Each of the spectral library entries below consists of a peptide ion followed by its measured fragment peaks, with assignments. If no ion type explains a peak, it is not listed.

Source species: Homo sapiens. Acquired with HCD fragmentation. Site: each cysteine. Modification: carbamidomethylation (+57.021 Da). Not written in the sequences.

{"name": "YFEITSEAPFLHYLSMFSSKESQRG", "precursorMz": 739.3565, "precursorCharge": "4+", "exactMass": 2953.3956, "peakList": [[101.071, 6, "immonium Q"], [102.055, 10, "immonium E"], [104.053, 3, "immonium M"], [110.072, 20, "immonium H"], [120.081, 86, "immonium F"], [136.076, 100, "immonium Y"], [141.102, 4, "internal AP-CO"], [161.092, 8, "internal TS-CO"], [169.097, 5, "internal AP"], [171.076, 10, "internal TS-H2O"], [173.128, 10, "internal LS-CO"], [187.144, 6, "internal IT-CO"], [189.087, 11, "internal TS"], [197.128, 13, "internal IT-H2O"], [199.071, 5, "internal SE-H2O"], [201.087, 3, "internal EA"], [201.123, 6, "internal LS"], [215.139, 29, "internal IT"], [216.098, 5, "internal SQ"], [217.081, 10, "internal SE"], [217.133, 8, "internal PF-CO"], [223.155, 3, "internal LH-CO"], [225.123, 4, "internal EI-H2O"], [235.107, 6, "internal FS"], [243.133, 5, "internal EI"], [245.128, 10, "internal PF"], [249.123, 8, "internal FE-CO"], [251.150, 5, "internal LH"], [273.134, 5, "internal HY-CO"], [277.118, 14, "internal FE"], [283.144, 79, "a2+"], [288.118, 5, "internal SEA"], [300.119, 10, "internal TSE-H2O"], [301.129, 10, "internal HY"], [311.139, 33, "b2+"], [318.128, 5, "internal TSE"], [358.213, 4, "internal PFL"], [389.166, 3, "internal TSEA"], [396.202, 6, "y7++"], [412.183, 3, "a3+"], [414.212, 5, "internal LHY"], [439.719, 3, "y8++"], [440.178, 14, "b3+"], [495.272, 6, "internal PFLH"], [513.252, 3, "y9++"], [658.333, 6, "internal PFLHY"], [704.368, 5, "y6+"], [791.400, 10, "y7+"], [828.891, 7, "y14++"], [878.432, 16, "y8+"], [885.436, 3, "y15++"], [1007.497, 9, "y17++"], [1025.499, 10, "y9+"], [1156.541, 5, "y10+"], [1243.573, 13, "y11+"], [1356.657, 10, "y12+"], [1519.719, 7, "y13+"], [1656.786, 3, "y14+"]]}
Probability: 0.99